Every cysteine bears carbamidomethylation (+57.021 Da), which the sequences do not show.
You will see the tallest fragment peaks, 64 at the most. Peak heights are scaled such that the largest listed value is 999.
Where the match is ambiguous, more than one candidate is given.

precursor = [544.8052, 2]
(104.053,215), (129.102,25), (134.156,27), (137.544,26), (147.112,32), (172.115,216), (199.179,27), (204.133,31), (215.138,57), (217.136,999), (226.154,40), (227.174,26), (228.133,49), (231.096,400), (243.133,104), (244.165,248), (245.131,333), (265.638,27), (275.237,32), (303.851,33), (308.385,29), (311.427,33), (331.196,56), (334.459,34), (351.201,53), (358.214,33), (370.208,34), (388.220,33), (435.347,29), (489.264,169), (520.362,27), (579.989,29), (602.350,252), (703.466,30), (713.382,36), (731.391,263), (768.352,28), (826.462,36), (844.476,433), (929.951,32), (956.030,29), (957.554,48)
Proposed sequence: MLLELTGSPK
Match confidence: very strong, 99%
Could also be: -
Modifications: none
Formula: C48H85N11O15S
Mass error: +1.0 ppm
Share of listed intensity explained: 75%
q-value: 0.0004
Stretches of unproven order: none
Assigned peaks: 104.053 is immonium M | 129.102 is y1-H2O | 147.112 is y1 | 199.179 is internal LL-CO | 215.138 is internal LT | 217.136 is a2 | 226.154 is y2-H2O | 227.174 is internal LL | 243.133 is internal LE | 244.165 is y2 | 245.131 is b2 | 331.196 is y3 | 358.214 is b3 | 370.208 is y4-H2O | 388.220 is y4 | 489.264 is y5 | 602.350 is y6 | 713.382 is y7-H2O | 731.391 is y7 | 826.462 is y8-H2O | 844.476 is y8 | 957.554 is y9

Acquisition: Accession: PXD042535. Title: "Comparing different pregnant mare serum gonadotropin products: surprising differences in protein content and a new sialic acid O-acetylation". Source species: Equus caballus. The protease used was trypsin. MS/MS acquired on Q Exactive.